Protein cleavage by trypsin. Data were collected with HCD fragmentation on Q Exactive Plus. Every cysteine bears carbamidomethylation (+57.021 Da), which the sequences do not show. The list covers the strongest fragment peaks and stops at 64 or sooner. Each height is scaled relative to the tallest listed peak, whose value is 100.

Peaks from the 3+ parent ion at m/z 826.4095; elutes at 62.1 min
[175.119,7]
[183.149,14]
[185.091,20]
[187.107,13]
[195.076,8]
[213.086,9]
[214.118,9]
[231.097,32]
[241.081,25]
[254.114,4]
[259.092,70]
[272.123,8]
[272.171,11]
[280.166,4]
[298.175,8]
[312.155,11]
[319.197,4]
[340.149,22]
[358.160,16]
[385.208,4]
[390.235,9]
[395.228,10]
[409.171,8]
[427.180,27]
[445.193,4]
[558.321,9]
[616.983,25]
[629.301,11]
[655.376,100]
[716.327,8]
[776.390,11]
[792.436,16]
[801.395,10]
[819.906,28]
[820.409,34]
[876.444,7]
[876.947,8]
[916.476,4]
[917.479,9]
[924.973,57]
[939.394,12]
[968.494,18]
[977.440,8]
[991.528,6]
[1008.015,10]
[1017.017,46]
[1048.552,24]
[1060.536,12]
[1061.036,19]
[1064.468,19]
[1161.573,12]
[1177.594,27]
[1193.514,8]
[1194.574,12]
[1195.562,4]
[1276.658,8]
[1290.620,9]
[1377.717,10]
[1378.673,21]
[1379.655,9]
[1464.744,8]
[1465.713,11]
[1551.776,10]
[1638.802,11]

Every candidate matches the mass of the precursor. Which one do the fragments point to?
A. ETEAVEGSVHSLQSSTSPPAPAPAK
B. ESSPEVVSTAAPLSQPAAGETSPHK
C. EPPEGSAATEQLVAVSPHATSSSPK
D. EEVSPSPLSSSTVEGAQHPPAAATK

The answer is D. Looking at matched b and y ions, we get 1 for A, 1 for B, 0 for C and 23 for D.

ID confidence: 0.99
Annotated peaks: 319.197 y3 | 390.235 y4 | 558.321 y6 | 655.376 y7 | 792.436 y8 | 991.528 y10 | 1048.552 y11 | 1177.594 y12 | 1276.658 y13 | 1377.717 y14 | 1464.744 y15 | 1551.776 y16 | 776.390 y16++ | 1638.802 y17 | 819.906 y17++ | 876.444 y18++ | 924.973 y19++ | 968.494 y20++ | 1017.017 y21++ | 1060.536 y22++ | 259.092 b2 | 358.160 b3 | 445.193 b4 | 187.107 y4-NH3++ | 1008.015 y21-H2O++ | 241.081 b2-H2O | 340.149 b3-H2O | 427.180 b4-H2O | 231.097 a2 | 820.409 p-H2O+++ | 185.091 int SP | 214.118 int AAA | 254.114 int SPS-H2O | 272.123 int SPS | 280.166 int SPL-H2O | 298.175 int SPL | 385.208 int SPLS | 395.228 int PSPL | 876.947 y18++ iso1 | 1061.036 y22++ iso1
Probable second peptide in the scan: QDHPSSMGVYGQESGGFSGPGENR, charge 3, m/z 827.36; its peaks: 175.119 y1 | 629.301 y6 | 716.327 y7 | 939.394 b9 | 977.440 y10 | 1064.468 y11 | 1193.514 y12